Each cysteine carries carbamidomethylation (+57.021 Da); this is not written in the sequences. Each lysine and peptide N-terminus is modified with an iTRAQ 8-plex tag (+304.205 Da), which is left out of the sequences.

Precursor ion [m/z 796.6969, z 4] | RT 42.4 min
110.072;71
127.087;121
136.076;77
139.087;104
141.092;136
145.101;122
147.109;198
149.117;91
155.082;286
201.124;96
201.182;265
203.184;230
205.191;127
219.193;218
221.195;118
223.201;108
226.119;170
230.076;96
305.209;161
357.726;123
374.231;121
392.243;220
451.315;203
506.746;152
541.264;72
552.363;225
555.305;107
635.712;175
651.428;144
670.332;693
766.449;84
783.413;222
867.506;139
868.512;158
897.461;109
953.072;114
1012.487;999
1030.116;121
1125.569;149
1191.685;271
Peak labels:
mz,ion
451.315,y1 +K
552.363,y2 +T
651.428,y3 +V
766.449,y4 +D
867.506,y5 +T
1191.685,y8 +PQV
953.072,y12++
635.712,y12+++
392.243,b1 +S
555.305,b2 +Y
670.332,b3 +D
783.413,b4 +L
897.461,b5 +N
1012.487,b6 +D
1125.569,b7 +L
127.087,int(PG-CO)
155.082,int(PG)
201.124,int(VT)
226.119,int(PQ)
230.076,int(ND)
541.264,int(PQVTD)
868.512,int(PGPPSK)
136.076,imm. Y
305.209,intact tag
Proposed peptide: SYDLNDLPGPPSKPQVTDVTK (almost certain, 99%)
Mods: only the fixed ones | Calculated mass: 3182.7591 Da | Precursor error: -0.2 ppm | Intensity explained: 69% | Cleavages seen: 14 of 20 | Neutral mass: 3182.758 Da

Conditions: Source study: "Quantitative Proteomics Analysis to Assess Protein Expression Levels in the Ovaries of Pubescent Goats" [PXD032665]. Source species: Capra hircus. Protease for the digest: trypsin. Spectra were acquired on Q Exactive HF.